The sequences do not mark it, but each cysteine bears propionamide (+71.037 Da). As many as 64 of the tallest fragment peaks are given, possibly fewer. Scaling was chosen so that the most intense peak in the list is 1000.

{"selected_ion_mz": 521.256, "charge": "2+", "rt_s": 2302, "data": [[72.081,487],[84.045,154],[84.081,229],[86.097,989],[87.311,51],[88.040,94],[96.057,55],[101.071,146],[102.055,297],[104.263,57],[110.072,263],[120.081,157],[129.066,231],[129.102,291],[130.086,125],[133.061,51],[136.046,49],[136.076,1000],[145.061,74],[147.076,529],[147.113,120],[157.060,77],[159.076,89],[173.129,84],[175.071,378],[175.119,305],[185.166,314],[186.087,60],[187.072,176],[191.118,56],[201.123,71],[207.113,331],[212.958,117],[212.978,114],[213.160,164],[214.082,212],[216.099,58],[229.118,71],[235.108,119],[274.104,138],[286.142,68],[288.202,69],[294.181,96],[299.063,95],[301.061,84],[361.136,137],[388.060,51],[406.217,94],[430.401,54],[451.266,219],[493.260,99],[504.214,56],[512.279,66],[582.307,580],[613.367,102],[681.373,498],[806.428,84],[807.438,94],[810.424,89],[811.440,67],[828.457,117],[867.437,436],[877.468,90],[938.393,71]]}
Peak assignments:
175.12 → y_1
288.20 → y_2
451.27 → y_3
582.31 → y_4
681.37 → y_5
810.42 → y_6
867.44 → y_7
175.07 → b_2
361.14 → b_4
157.06 → b_2-H2O
214.08 → b_3-H2O
147.08 → a_2
145.06 → SG internal
159.08 → GE-CO internal
187.07 → GE internal
201.12 → EV-CO internal
229.12 → EV internal
274.10 → SGE internal
286.14 → GEV internal
72.08 → imm. V
84.05 → imm. E-H2O
86.10 → imm. L/I
102.06 → imm. E
136.08 → imm. Y
Hits:
* SSGEVMYLR, 99%
Theoretical neutral mass: 1040.4961 Da
Bonds covered: 7 of 8
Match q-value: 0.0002
From protein: Cubilin (CUBN, F1MKV7)
Termini: one end was not made by the enzyme
Stretches of unproven order: none

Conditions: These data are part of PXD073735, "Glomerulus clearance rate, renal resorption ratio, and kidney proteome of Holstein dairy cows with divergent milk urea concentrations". The specimen is from Bos taurus. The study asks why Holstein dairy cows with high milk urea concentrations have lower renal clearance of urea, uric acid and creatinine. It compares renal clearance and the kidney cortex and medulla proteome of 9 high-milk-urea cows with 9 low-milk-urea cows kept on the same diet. The digesting enzyme was trypsin. Spectrometer: Q Exactive HF.